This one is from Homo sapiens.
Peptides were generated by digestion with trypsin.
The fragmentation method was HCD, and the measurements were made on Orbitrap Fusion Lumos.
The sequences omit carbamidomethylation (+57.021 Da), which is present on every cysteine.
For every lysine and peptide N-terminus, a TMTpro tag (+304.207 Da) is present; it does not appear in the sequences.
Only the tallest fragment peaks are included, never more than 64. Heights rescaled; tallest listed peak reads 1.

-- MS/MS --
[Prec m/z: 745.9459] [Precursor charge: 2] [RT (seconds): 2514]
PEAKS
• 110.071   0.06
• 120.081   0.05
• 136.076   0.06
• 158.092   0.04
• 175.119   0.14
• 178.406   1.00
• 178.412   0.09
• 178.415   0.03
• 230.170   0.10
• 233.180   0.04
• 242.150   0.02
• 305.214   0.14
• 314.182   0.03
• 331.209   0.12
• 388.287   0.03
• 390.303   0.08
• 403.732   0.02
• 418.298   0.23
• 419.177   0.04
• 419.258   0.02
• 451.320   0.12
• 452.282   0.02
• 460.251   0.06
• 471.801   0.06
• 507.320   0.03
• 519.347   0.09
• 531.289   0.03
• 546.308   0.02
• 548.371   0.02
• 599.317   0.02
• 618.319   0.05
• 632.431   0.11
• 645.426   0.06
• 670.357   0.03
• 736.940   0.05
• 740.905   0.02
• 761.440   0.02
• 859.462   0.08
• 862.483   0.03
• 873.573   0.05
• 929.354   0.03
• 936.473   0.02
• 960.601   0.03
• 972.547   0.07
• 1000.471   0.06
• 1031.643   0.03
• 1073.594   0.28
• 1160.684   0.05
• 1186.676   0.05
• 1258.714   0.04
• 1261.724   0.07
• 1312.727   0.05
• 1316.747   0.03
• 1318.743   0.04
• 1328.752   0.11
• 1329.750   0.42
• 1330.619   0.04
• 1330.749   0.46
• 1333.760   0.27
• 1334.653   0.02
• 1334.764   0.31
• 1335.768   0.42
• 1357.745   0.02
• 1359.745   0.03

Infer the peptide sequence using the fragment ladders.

The 2+ precursor ion, m/z 745.9459, has neutral mass 1489.877 Da.

y ions in order from the C-terminus, measured from water plus a proton (19.018):
y1 175.119: +156.101 = R
y? 331.209: +156.090 = tentatively R, or G + V, order unknown
y? 460.251: +129.042 = E
y? 531.289: +71.038 = A
y? 618.319: +87.030 = S
y? 859.462: +241.143 = tentatively L/I + Q, order unknown
y? 972.547: +113.085 = L/I
y? 1073.594: +101.047 = T
Step from the final y ion to the whole peptide (MH+): 417.29 = L/I with the terminal +304.21

b ions, from the N-terminus, starting at a proton (1.007):
b1 418.298: +417.291 = L/I with the terminal +304.21
b2 519.347: +101.049 = T
b3 632.431: +113.084 = L/I
b5 873.573: +241.142 = tentatively L/I + Q, order unknown
b6 960.601: +87.028 = S
b7 1031.643: +71.042 = A
b8 1160.684: +129.041 = E
Step from the final b ion to the whole peptide (MH+ - H2O): 312.19 = a mass that would fit R + R

Together the steps give LTL<241.142>SAE<156.090>R, with each open stretch written as its mass. L stands for leucine or isoleucine, which have the same mass.

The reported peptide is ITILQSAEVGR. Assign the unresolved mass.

LQ weighs 241.143, for the gap of 241.142.
VG weighs 156.090, for the gap of 156.090.
The whole peptide comes to 1489.879 Da, against 1489.877 measured.

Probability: 0.99
Marked peaks:
y1	175.119
y3	331.209
y4	460.251
y5	531.289
y6	618.319
y8	859.462
y9	972.547
y10	1073.594
b1	418.298
b2	519.347
b3	632.431
b5	873.573
b6	960.601
b7	1031.643
b8	1160.684
y1-NH3	158.092
y3-NH3	314.182
a1	390.303
parent-H2O^2+	736.940
tag ion	305.214